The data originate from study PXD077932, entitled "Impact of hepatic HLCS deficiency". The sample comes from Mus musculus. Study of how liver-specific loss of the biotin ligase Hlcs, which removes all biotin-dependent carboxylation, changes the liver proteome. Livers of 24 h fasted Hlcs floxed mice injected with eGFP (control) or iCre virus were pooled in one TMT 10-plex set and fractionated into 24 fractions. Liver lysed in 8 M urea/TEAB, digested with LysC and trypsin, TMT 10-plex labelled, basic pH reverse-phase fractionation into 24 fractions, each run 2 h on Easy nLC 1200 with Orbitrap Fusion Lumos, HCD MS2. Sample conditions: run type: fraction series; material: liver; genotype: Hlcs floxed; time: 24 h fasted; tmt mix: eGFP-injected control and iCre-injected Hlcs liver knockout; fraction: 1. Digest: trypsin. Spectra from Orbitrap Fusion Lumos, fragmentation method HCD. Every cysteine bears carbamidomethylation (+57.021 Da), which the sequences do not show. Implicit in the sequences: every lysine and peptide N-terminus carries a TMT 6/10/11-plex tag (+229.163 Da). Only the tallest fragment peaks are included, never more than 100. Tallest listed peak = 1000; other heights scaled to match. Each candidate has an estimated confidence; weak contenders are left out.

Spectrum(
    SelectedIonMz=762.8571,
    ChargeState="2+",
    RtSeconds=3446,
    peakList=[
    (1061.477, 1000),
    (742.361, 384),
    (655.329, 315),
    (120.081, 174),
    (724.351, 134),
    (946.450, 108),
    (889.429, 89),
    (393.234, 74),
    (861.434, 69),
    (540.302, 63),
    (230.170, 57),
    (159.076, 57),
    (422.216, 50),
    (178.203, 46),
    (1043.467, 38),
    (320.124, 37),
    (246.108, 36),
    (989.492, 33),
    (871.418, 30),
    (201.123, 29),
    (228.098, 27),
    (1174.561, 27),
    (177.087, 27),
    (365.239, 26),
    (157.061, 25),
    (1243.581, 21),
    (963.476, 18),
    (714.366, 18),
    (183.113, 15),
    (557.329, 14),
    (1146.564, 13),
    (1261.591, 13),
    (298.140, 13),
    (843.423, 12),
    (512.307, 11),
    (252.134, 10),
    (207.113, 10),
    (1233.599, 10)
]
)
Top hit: YFDSFGDLSSAS
Certainty: 0.99
Mods: only the fixed ones | Monoisotopic mass: 1523.6983 Da | Explained intensity: 92% | Observed mass: 1523.700 Da | Order taken from the database: A11-S12
Identified fragments:
immonium F 120.081
y2-H2O 159.076
y2 177.087
internal LS-H2O 183.113
internal LS 201.123
cleaved tag 230.170
y3-H2O 246.108
internal FGD 320.124
a1 365.239
b1 393.234
a2 512.307
b2 540.302
b3 655.329
a4 714.366
b4-H2O 724.351
b4 742.361
a5 861.434
b5-H2O 871.418
b5 889.429
b6 946.450
b7-H2O 1043.467
b7 1061.477
a8 1146.564
b8 1174.561
a9 1233.599
b9-H2O 1243.581
b9 1261.591